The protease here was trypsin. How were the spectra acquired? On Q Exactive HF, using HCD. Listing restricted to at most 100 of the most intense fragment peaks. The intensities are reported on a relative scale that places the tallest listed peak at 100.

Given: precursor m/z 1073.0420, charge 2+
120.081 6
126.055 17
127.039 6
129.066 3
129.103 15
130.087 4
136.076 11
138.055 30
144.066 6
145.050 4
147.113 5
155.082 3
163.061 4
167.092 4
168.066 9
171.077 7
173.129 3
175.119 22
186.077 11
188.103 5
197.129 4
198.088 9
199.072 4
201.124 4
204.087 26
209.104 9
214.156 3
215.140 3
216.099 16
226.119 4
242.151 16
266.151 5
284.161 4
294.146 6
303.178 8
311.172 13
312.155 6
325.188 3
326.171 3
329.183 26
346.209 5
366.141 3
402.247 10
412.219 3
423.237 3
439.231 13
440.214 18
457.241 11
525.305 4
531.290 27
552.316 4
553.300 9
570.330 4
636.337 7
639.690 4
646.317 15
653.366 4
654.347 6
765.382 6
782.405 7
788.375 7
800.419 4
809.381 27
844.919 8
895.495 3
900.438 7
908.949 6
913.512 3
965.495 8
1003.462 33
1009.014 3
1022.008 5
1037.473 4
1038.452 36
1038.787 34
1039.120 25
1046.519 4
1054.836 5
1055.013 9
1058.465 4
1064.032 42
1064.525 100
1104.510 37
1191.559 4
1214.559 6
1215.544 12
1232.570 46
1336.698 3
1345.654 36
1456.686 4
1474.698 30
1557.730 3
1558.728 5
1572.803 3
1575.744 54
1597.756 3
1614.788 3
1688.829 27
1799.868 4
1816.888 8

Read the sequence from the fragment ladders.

With m/z 1073.0420 and charge 2+, the precursor has a neutral mass of 2144.069 Da.

y series from the C-terminal end, starting value H2O + H+ (19.018):
y1 175.119: +156.101 = R
y2 303.178: +128.059 = Q
y3 402.247: +99.069 = V
y4 531.290: +129.043 = E
y5 646.317: +115.027 = D
y6 809.381: +163.064 = Y
y7 1003.462: +194.081 = H(+57.02)
y8 1104.510: +101.048 = T
y9 1232.570: +128.060 = Q
y10 1345.654: +113.084 = L/I
y11 1474.698: +129.044 = E
y12 1575.744: +101.046 = T
y13 1688.829: +113.085 = L/I
y14 1816.888: +128.059 = Q
From the last y ion up to MH+: 328.19 = a gap, left open

b series | from N-terminus | start H+ (1.007):
b2 216.099: +215.092 = a gap that may be N + T, or Q + S (this step gives no order)
b3 329.183: +113.084 = L/I
b4 457.241: +128.058 = Q
b5 570.330: +113.089 = L/I
b7 800.419: +230.089 = a gap that may be E + T, or M + V (this step gives no order)
b(n) 1336.698: +536.279 = a gap, left open
b(n) 1614.788: +278.090 = a gap that may be D + Y, or F + M, or M + M(+15.99) (this step gives no order)

Result: {215.092}LQLTELQTH[+57.0215]YDEVQR, incomplete where a mass is shown. Any L could be I.

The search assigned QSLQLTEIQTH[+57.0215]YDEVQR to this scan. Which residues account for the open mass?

215.092: QS, 215.091 by calculation
Its calculated mass is 2144.050 Da, and the precursor gives 2144.069.

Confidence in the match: probable, 90%
What each peak is:
* 136.08 = imm(Y)
* 173.13 = int. SL-28
* 175.12 = y_1
* 188.10 = a_2
* 197.13 = int. LT-18
* 198.09 = b_2-18
* 199.07 = b_2-17
* 201.12 = int. SL
* 214.16 = int. LQ-28
* 215.14 = int. LT
* 216.10 = b_2
* 242.15 = int. LQ
* 303.18 = y_2
* 311.17 = b_3-18
* 312.16 = b_3-17
* 329.18 = b_3
* 402.25 = y_3
* 439.23 = b_4-18
* 440.21 = b_4-17
* 457.24 = b_4
* 531.29 = y_4
* 552.32 = b_5-18
* 553.30 = b_5-17
* 570.33 = b_5
* 646.32 = y_5
* 653.37 = b_6-18
* 654.35 = b_6-17
* 782.41 = b_7-18
* 788.38 = y_12(2+)
* 800.42 = b_7
* 809.38 = y_6
* 844.92 = y_13(2+)
* 895.50 = b_8-18
* 900.44 = y_14-17(2+)
* 908.95 = y_14(2+)
* 965.50 = y_15(2+)
* 1003.46 = y_7
* 1009.01 = y_16(2+)
* 1064.03 = precursor-18(2+)
* 1064.53 = precursor-17(2+)
* 1104.51 = y_8
* 1214.56 = y_9-18
* 1215.54 = y_9-17
* 1232.57 = y_9
* 1336.70 = b_11
* 1345.65 = y_10
* 1456.69 = y_11-18
* 1474.70 = y_11
* 1557.73 = y_12-18
* 1558.73 = y_12-17
* 1575.74 = y_12
* 1597.76 = b_13-17
* 1614.79 = b_13
* 1688.83 = y_13
* 1799.87 = y_14-17
* 1816.89 = y_14